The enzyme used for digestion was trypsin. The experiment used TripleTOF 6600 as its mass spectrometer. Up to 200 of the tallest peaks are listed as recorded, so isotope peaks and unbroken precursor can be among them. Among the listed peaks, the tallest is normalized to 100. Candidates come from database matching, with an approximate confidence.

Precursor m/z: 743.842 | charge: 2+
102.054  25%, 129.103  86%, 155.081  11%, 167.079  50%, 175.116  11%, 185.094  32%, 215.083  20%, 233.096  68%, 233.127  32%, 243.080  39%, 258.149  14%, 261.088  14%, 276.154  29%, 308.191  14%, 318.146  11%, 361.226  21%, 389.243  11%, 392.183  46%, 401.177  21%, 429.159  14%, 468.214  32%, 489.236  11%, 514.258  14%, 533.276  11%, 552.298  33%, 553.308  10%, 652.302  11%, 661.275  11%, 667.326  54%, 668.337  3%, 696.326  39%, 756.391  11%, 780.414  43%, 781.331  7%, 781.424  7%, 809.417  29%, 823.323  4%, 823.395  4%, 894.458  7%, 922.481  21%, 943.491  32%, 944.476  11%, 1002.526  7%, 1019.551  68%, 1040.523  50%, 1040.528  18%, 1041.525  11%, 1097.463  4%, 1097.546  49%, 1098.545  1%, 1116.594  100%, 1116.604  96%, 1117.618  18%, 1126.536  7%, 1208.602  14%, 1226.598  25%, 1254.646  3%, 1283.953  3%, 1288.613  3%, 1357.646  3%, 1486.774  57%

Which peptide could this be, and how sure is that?
#1 EMEGPYIDYIEK, 99%

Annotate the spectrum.
  102.05 a1
  129.10 y1-H2O
  233.10 a2
  243.08 b2-H2O
  258.15 y2-H2O
  261.09 b2
  276.15 y2
  318.15 GPY internal
  389.24 y3
  392.18 YID internal
  489.24 PYID internal
  552.30 y4
  667.33 y5
  780.41 y6
  781.42 y6 iso1
  943.49 y7
  1040.53 y8
  1041.53 y8 iso1
  1097.55 y9
  1098.55 y9 iso1
  1208.60 y10-H2O
  1226.60 y10
  1357.65 y11

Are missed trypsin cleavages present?
Zero.

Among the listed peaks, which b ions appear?
b2.

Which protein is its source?
Glycosyltransferase (UGT79A5, A0A067XVE1), residues 221 to 232.